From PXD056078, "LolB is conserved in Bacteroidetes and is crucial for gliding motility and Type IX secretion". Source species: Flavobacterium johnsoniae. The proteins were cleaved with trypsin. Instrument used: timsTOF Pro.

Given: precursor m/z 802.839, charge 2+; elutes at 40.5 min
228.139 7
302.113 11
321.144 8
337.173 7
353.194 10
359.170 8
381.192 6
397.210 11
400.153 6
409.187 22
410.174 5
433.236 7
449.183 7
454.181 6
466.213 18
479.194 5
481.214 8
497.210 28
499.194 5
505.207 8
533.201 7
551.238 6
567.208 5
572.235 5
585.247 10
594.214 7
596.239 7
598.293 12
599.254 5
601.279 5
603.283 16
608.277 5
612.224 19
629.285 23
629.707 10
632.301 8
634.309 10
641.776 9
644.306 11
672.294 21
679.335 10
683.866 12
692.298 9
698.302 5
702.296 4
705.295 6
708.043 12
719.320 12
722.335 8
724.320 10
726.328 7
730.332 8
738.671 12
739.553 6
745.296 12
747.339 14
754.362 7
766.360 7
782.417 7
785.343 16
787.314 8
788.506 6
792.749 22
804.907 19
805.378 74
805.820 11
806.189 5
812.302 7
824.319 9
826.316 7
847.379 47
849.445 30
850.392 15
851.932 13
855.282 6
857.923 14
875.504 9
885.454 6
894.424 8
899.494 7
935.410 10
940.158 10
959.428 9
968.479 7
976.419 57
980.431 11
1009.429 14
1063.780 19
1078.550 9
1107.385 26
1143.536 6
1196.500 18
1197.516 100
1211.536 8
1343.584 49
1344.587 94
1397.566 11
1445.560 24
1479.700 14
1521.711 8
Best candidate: FNFGYETSFDSYK, 90%
Mods: none
Molecular formula: C76H97N15O24
Calculated monoisotopic mass: 1603.6831 Da
Protein: SusC-like TonB-dependent receptor (Fjoh_2020, A5FIC3)
Location: 440-452
Neutral mass: 1603.663 Da
Assignments: a3 (381.19); y3 (397.21); b3 (409.19); b4-NH3 (449.18); b4 (466.21); y11++ (672.29); y7 (847.38); y8 (976.42); y10 (1196.50); y11 (1343.58)